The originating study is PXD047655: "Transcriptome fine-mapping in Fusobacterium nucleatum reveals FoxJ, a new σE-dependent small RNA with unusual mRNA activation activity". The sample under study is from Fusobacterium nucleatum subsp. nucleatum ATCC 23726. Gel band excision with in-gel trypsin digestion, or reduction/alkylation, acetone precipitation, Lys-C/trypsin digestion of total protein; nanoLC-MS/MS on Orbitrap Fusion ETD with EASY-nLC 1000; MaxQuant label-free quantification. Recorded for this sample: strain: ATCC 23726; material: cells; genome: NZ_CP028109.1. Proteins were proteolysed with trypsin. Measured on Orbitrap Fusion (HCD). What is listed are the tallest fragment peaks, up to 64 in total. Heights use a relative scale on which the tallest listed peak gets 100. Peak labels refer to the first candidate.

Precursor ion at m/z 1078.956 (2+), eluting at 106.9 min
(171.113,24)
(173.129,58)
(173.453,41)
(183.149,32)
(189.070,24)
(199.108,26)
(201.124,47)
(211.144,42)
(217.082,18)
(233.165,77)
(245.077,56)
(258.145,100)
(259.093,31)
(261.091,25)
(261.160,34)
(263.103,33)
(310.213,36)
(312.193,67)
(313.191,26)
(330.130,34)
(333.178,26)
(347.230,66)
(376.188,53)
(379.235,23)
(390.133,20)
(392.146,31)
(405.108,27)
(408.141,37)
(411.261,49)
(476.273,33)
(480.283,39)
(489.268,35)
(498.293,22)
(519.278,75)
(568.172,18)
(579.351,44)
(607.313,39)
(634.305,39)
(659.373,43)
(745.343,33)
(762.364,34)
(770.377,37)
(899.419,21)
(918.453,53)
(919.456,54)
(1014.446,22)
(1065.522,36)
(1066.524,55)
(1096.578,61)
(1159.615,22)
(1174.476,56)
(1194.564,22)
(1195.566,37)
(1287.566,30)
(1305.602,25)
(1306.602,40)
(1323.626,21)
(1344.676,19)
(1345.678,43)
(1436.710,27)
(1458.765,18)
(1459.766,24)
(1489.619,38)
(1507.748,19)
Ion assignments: 233.17 a2, 261.16 b2, 347.23 y3, 376.19 b3, 390.13 DEY-H2O internal, 392.15 FDE internal, 405.11 C[Carbamidomethyl]DE internal, 408.14 DEY internal, 476.27 y4, 568.17 C[Carbamidomethyl]DEY internal, 607.31 y5, 770.38 y6, 899.42 y7, 1014.45 y8, 1174.48 y9, 1287.57 y10, 1489.62 y12
Possible peptides:
* LFDEYSDIC[Carbamidomethyl]DEYMESLK: 99%
PTMs: carbamidomethylation on C9
Calculated monoisotopic mass: 2155.8966 Da
Share of listed intensity explained: 27%
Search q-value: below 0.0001
Protein: DUF1963 domain-containing protein (HMPREF0397_0534, D5RBE9)
Residues: 175-191
Organism: Fusobacterium nucleatum
Order not fixed by the main ion series: L1-F2, E4-Y5, S6-D7, S15-K17